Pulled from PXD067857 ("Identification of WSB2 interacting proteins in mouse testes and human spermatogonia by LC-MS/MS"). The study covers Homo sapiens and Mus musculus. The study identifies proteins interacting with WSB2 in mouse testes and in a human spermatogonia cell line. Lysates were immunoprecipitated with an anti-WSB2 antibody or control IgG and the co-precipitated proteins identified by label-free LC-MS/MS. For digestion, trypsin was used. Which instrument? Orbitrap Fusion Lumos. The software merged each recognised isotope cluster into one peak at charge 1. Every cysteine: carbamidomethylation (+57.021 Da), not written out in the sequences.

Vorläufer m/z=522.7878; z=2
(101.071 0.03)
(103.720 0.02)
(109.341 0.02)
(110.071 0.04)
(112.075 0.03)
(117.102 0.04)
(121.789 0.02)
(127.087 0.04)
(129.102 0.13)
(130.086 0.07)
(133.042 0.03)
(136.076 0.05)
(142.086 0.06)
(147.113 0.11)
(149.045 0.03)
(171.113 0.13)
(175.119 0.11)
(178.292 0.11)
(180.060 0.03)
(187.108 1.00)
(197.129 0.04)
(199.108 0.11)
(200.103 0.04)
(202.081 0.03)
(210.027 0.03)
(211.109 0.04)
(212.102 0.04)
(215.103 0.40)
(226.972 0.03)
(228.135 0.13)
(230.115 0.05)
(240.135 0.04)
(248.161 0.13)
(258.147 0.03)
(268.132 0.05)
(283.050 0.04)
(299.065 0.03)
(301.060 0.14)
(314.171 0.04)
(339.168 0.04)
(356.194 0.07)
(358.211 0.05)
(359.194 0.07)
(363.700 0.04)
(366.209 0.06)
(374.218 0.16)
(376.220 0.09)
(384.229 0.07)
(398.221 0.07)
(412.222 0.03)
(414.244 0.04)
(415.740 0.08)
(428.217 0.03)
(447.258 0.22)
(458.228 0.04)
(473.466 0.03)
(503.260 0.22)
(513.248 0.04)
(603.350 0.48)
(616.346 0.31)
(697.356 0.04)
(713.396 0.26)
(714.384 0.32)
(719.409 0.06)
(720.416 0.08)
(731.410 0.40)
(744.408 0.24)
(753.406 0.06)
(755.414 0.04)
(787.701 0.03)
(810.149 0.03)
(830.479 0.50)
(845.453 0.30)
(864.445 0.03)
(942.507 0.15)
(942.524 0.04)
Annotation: 147.113 = y1 +K, 248.161 = y2 +T, 376.220 = y3 +Q, 447.258 = y4 +A, 603.350 = y5 +K(fo), 731.410 = y6 +Q, 366.209 = y6++, 830.479 = y7 +V, 415.740 = y7++, 215.103 = b2 +DV, 314.171 = b3 +V, 129.102 = y1-H2O, 130.086 = y1-NH3, 358.211 = y3-H2O, 359.194 = y3-NH3, 713.396 = y6-H2O, 714.384 = y6-NH3, 187.108 = a2, 200.103 = int AQ, 212.102 = int QT-H2O, 228.135 = int VQ, 230.115 = int QT, 356.194 = int QK(fo)A, 101.071 = imm. Q
Likeliest peptide: DVVQK(fo)AQTK (90%)
Modifications: formylation on K5
Calculated mass: 1043.5611 Da
Precursor mass error: -0.1 ppm
Intensity explained: 57%
Bonds covered: 7 of 8
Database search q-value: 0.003
Precursor neutral mass: 1043.561 Da
Stretches of unproven order: D1-V2